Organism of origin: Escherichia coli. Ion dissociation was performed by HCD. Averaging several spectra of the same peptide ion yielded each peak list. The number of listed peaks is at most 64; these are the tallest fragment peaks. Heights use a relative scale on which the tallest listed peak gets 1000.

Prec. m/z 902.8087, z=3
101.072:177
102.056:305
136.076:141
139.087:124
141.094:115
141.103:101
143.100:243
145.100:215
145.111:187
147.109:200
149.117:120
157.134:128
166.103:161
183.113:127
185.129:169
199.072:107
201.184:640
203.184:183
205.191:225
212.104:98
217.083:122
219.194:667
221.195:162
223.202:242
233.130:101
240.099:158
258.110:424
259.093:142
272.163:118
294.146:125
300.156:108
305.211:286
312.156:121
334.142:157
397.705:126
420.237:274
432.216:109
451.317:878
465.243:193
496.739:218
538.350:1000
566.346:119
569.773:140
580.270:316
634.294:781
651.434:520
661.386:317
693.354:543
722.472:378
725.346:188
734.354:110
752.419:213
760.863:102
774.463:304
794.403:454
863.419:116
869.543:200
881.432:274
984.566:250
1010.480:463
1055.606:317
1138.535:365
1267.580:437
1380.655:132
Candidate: [iTRAQ8plex]-C[Carbamidomethyl]DITSEQELSALADFAISK[iTRAQ8plex] - 99%
Chemical formula: C103[13C]14H192N28[15N]2O40S | Monoisotopic mass: 2705.4043 Da | Bonds covered: 16 of 18 | Species: Escherichia coli | Order not shown by the fragments: S10-L12
Assignments:
538.35,y2
451.32,y1
693.35,b3
651.43,y3
1010.48,b6
794.40,b4
1267.58,b8
258.11,int. EQ
722.47,y4
1138.54,b7
1055.61,y7
580.27,b2
102.06,imm(E)
305.21,tag ion
881.43,b5
984.57,y6
869.54,y5
465.24,b1
101.07,imm(Q)
185.13,int. AL
240.10,int. EQ-H2O
334.14,int. ADF
1380.66,b9
157.13,int. AL-CO
217.08,int. SE
272.16,int. LSA
863.42,b5-H2O
300.16,int. LAD
199.07,int. SE-H2O